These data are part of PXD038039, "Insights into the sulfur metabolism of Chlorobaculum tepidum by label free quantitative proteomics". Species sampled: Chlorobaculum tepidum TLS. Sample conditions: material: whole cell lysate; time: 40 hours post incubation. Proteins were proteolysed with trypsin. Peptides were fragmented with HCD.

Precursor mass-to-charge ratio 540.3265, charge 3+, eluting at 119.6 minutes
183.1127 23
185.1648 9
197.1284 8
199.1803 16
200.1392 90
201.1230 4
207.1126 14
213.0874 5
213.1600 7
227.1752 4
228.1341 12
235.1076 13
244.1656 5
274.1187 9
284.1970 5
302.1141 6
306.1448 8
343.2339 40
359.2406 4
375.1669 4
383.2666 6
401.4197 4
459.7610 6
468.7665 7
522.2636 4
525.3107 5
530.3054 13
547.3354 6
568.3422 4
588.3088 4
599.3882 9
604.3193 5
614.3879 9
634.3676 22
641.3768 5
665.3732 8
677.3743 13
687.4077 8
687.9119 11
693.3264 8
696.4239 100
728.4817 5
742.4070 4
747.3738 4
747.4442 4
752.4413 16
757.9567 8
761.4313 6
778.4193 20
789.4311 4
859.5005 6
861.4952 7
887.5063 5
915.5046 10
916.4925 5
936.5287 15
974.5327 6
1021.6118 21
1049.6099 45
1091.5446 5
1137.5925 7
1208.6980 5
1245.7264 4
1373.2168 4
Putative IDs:
- NLPNRPTVLTGLPVK [90%]
Calculated mass: 1617.9566 Da
Error: +0.6 ppm
Matched intensity: 36%
Bond coverage: 3 of 14
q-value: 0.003
Protein match: Iron(III) ABC transporter, periplasmic iron-binding protein (CT0410, Q8KFB7)
Protein positions: 252-266
Organism: Chlorobaculum tepidum
Neutral mass: 1617.958 Da
Explained peaks: a2 (200.1392), b2 (228.1341), y3 (343.2339), y6 (614.3879), internal PNRPTV (665.3732), y13-NH3++ (687.9119), y13++ (696.4239)
Apparently also in the isolation window: VALVVYDYPPGLGKK, 3+, precursor 540.31. Ions: b3 (284.1970), b4 (383.2666), y6 (599.3882), y8 (859.5005), y9 (974.5327), y10 (1137.5925)